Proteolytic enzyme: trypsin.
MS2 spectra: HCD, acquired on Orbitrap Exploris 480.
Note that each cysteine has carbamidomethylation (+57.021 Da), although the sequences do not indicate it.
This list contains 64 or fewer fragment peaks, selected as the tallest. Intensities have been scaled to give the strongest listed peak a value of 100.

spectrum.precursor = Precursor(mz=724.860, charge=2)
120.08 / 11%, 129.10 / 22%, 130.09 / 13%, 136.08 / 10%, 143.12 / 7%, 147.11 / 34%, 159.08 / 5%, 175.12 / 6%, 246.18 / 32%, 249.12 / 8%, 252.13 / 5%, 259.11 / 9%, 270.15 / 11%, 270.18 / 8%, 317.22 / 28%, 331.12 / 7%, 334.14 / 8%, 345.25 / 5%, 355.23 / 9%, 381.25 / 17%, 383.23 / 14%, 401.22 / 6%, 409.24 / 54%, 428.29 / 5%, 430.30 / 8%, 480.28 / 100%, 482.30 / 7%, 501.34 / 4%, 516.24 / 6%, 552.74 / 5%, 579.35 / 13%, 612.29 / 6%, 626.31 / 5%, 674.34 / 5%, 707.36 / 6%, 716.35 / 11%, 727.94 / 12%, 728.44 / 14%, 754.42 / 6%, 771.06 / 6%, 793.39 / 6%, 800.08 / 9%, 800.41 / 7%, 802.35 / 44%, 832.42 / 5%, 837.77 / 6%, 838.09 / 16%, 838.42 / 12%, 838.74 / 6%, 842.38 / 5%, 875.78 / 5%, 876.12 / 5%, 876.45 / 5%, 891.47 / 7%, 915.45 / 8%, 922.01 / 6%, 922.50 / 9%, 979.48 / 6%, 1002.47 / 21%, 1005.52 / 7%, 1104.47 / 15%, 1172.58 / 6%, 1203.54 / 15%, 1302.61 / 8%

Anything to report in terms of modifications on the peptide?
No, nothing to report.

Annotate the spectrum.
y1 at 147.11, y2 at 246.18, y3 at 345.25, y6 at 754.42, y7 at 891.47, y8 at 1005.52, y12^2 at 674.34, b2 at 159.08, b4 at 331.12, b8 at 842.38, b10 at 1104.47, b10^2 at 552.74, b11 at 1203.54, b12 at 1302.61, y1-18 at 129.10, y1-17 at 130.09, precursor-17^2 at 716.35, immonium F at 120.08

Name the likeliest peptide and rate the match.
TGGDLNHFFDVVK (0.99)
Likely interfering peptide: EFGISIPDDQAEK [z=2] - b3 at 334.14, y7 at 802.35, y9 at 1002.47, y11 at 1172.58